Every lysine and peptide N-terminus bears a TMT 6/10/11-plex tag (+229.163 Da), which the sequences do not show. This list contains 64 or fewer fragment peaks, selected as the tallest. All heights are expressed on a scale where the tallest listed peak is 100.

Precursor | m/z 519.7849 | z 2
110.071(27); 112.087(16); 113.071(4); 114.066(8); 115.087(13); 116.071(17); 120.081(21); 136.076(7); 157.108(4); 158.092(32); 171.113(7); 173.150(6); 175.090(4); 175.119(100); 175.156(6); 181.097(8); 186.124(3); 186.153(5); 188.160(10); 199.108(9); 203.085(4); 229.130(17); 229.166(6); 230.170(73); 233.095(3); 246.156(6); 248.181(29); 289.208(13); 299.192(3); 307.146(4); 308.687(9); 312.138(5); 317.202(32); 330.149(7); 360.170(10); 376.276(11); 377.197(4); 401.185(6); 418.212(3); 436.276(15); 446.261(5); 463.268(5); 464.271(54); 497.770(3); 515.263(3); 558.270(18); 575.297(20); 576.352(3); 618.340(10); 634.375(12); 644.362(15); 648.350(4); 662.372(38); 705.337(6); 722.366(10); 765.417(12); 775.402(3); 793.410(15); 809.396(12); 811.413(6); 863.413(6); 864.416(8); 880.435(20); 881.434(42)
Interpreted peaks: 175.119 y1, 230.170 whole tag, 464.271 b2, 662.372 b4, 317.202 b1, 158.092 y1-NH3, 120.081 imm F, 575.297 y5, 558.270 y5-NH3, 229.130 y2-NH3, 112.087 imm R-NH3, 793.410 b5, 436.276 a2, 644.362 b4-H2O, 289.208 a1, 634.375 a4, 765.417 a5, 722.366 y6, 360.170 y3-NH3, 199.108 int PT, 181.097 int PT-H2O, 330.149 int PTM, 171.113 int PT-CO, 246.156 y2, 705.337 y6-NH3, 401.185 int PTMA, 446.261 b2-H2O, 312.138 int PTM-H2O, 203.085 int MA, 377.197 y3, 157.108 y1-H2O, 175.090 int MA-CO, 233.095 int TM, 775.402 b5-H2O
Sequence: SFPTMAR (confidence 0.99)
PTMs: only the fixed ones
Monoisotopic mass: 1037.5531 Da
Mass error: +2.1 ppm
Bond coverage: 5 of 6
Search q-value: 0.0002
Protein match: Protein virilizer homolog (VIRMA, Q69YN4)
Position in protein: 652-658
Precursor neutral mass: 1037.555 Da
Order taken from the database: P3-T4

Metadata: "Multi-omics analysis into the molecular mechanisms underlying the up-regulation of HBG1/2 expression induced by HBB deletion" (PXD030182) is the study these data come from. The sample under study is from Homo sapiens. Recorded for this sample: strain: HUDEP2; material: cells; mixed conditions: wild type and HBB knockout. Digestion protease: trypsin. Fragmentation: HCD; instrument: LTQ Orbitrap.